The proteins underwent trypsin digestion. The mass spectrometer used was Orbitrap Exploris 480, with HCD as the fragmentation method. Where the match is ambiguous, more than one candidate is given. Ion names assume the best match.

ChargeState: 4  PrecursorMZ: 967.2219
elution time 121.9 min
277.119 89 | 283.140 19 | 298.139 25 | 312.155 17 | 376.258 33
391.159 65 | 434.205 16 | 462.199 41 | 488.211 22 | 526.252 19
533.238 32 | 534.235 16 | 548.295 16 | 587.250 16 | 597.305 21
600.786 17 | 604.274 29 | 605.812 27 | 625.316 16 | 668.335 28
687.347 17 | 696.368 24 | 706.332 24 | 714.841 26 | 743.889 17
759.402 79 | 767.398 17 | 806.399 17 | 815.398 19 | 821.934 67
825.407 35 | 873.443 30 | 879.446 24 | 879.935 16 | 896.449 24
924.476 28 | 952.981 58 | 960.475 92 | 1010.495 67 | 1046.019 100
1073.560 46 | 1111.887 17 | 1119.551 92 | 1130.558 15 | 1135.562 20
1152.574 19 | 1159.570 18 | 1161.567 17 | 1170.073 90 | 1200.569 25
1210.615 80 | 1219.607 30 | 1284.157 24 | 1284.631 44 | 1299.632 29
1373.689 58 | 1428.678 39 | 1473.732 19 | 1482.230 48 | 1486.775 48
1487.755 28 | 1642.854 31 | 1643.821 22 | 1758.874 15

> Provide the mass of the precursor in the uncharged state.
3864.858 Da, which is the difference m/z − 1.00728 multiplied by 4.

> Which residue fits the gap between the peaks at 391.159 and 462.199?
It works out to 71.040, which fits alanine (A) (residue mass 71.037).

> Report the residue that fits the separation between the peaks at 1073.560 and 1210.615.
A gap of 137.055 fits histidine (H), residue mass 137.059.

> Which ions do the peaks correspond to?
277.12 b2, 298.14 internal PEA, 376.26 y3, 391.16 b3, 434.21 a4, 462.20 b4, 526.25 internal PEAVE, 533.24 b5, 587.25 b6-NH3, 597.31 y11-NH3 2+, 600.79 b12 2+, 604.27 b6, 605.81 y11 2+, 687.35 y12 2+, 706.33 b14-NH3 2+, 714.84 b14 2+, 743.89 y13 2+, 759.40 y7, 806.40 b16-NH3 2+, 821.93 y15 2+, 873.44 y8, 879.45 y16 2+, 879.94 b17-NH3 2+, 952.98 y17 2+, 960.48 y9, 1010.50 y18 2+, 1046.02 y19 2+, 1073.56 y10, 1111.89 y31 3+, 1119.55 y20 2+, 1135.56 y32 3+, 1161.57 y21-NH3 2+, 1170.07 y21 2+, 1200.57 b12, 1210.62 y11, 1219.61 y22 2+, 1299.63 b13, 1373.69 y12, 1428.68 b14, 1473.73 y27-NH3 2+, 1482.23 y27 2+, 1486.78 y13, 1642.85 y15

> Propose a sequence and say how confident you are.
FENAAAGNKPEAVEVTFADFDGVLYHISNPNGDKTK
Assignment confidence: confident

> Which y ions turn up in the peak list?
y3, y7, y8, y9, y10, y11, y12, y13, y15, y16, y17, y18, y19, y20, y21, y22, y27, y31 and y32.

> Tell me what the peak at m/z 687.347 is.
m/z 687.347 is y12 2+: the last 12 residues (YHISNPNGDKTK), charge 2+.

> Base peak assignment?
At m/z 1046.019: y19 2+, corresponding to the last 19 residues (ADFDGVLYHISNPNGDKTK), charge 2+.

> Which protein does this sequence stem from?
Actin-related protein 2/3 complex subunit 2 (Arpc2, Q9CVB6), residues 19 to 54.